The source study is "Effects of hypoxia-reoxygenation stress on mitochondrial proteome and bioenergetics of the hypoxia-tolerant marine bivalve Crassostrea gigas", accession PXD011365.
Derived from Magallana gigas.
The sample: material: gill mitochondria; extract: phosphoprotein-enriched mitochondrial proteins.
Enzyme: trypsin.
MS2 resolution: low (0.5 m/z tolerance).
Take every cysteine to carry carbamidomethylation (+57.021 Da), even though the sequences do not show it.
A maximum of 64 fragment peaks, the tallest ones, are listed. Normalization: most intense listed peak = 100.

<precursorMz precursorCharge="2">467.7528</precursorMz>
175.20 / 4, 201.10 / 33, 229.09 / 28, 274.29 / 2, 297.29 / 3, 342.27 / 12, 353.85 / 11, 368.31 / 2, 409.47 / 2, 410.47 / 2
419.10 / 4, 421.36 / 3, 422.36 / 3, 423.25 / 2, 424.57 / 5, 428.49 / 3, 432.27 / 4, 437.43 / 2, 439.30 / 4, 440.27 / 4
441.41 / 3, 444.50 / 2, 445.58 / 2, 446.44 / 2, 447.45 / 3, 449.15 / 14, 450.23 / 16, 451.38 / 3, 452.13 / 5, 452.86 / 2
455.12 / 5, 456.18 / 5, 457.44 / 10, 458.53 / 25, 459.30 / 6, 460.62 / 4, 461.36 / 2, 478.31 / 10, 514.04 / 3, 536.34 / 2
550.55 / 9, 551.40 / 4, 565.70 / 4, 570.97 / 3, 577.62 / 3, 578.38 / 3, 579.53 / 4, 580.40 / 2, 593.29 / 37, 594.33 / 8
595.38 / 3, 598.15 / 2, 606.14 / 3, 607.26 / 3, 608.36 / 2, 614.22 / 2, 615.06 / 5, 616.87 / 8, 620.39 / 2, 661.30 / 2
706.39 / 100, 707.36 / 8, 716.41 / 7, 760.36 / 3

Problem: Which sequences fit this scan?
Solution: DIIDGFVR [firm]

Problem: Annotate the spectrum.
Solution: y6 706.39, y5 593.29, a2 201.10, b2 229.09, precursor-H2O^2+ 458.53, b3 342.27, y6^2+ 353.85, b4 457.44, y4 478.31, y6 13C 707.36, y5 13C 594.33, b4-H2O 439.30, y1 175.20, y3 421.36, b7 760.36, y2 274.29, b6 661.30

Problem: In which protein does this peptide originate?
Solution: Dynein heavy chain 10, axonemal (CGI_10024887, K1R5R4), residues 1991 to 1998; the same sequence is also encoded elsewhere (other genes: 1).